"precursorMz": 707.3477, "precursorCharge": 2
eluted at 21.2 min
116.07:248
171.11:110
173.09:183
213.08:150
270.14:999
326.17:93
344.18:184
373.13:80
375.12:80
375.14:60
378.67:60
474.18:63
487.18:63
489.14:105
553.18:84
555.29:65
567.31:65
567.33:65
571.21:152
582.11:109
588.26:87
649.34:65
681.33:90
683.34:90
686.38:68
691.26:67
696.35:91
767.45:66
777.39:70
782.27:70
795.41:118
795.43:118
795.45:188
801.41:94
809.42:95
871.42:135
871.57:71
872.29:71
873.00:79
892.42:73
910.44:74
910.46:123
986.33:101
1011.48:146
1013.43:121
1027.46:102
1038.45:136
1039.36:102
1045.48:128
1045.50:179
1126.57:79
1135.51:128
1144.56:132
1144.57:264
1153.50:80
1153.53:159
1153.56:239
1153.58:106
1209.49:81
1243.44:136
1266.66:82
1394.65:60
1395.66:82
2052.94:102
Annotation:
116.07,y1 +P
173.09,y2 +G
270.14,y3 +P
344.18,b3 +ETI
686.38,b6 +IQT
801.41,b7 +D
1045.48,b9 +ED
1144.56,b10 +V
1266.66,y12-H2O
213.08,b2-H2O
326.17,b3-H2O
567.31,b5-H2O
1027.46,b9-H2O
1126.57,b10-H2O
474.18,int. QTDE
Interpretation: ETIIQTDEDVPGP - 99%
Modified residues: none
Precursor error: +9.7 ppm
Explained intensity: 34%
Cleavages seen: 7 of 12
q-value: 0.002
Protein match: Receptor-type tyrosine-protein phosphatase kappa (PTPRK, Q15262)
Position in protein: 480-492
Precursor neutral mass: 1412.681 Da
Order not fixed by the main ion series: E1-I3, I4-T6, E8-D9

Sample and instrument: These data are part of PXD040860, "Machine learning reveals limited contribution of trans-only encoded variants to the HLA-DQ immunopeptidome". Species sampled: Homo sapiens. Conditions of this sample: run type: fraction series; strain: IHW09093; material: HLA-homozygous B lymphoblastoid cells; medium: RPMI with 15% fetal bovine serum and sodium pyruvate; extract: HLA-DQ-bound peptides (SPVL3 antibody affinity eluate); fraction: RP-HPLC fraction 20. The analysis was done without digesting the sample with a protease. Mass spectrometer used: TripleTOF 5600.